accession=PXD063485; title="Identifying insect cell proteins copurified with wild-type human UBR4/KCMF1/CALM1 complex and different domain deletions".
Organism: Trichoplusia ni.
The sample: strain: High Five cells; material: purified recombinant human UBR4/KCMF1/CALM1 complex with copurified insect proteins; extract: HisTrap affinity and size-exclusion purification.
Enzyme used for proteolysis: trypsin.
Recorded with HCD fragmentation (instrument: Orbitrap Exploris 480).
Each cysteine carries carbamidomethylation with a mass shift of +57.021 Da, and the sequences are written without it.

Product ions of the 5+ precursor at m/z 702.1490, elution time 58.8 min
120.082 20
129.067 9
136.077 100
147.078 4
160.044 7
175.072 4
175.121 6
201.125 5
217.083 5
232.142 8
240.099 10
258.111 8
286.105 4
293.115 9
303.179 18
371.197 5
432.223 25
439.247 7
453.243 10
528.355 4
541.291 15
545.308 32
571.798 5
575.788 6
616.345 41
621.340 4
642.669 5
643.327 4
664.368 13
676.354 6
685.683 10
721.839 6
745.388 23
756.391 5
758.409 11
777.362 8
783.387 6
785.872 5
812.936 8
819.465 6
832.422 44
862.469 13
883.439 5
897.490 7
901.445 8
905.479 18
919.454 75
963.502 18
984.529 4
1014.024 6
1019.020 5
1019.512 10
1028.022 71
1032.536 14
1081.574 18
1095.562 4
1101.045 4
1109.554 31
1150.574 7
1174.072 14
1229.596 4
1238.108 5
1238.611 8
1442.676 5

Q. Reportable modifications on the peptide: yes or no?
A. Nope.

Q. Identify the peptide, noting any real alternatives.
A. KKATVDDFPLCVHLVSDEYEQLSSEALEAGR - 0.99

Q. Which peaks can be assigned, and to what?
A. 136.08 immonium Y; 919.45 y9; 1028.02 b18^2; 832.42 y8; 616.35 y6; 545.31 y5; 1109.55 b19^2; 432.22 y4; 745.39 y7; 120.08 immonium F; 905.48 b8; 963.50 b17^2; 303.18 y3; 1174.07 b20^2; 1032.54 y10; 862.47 b15^2; 758.41 b7; 685.68 b18^3; 1019.51 b18-NH3^2; 453.24 b8^2; 240.10 int. EQ-H2O; 293.12 int. EY; 129.07 int. AG; 232.14 y2; 258.11 int. EQ; 812.94 b14^2; 901.45 y9-H2O; 1238.61 b21^2 13C; 175.12 y1; 371.20 b7-NH3^2; 1019.02 b18-H2O^2; 201.13 int. TV; 571.80 y11-H2O^2; 642.67 b17^3; 217.08 int. SE; 1238.11 b21^2; 756.39 b13^2; 1101.05 b19-NH3^2; 1229.60 b21-NH3^2; 147.08 int. SS-CO; 528.36 b5; 175.07 int. SS; 984.53 b9-H2O

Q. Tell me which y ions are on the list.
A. y1, y2, y3, y4, y5, y6, y7, y8, y9 and y10.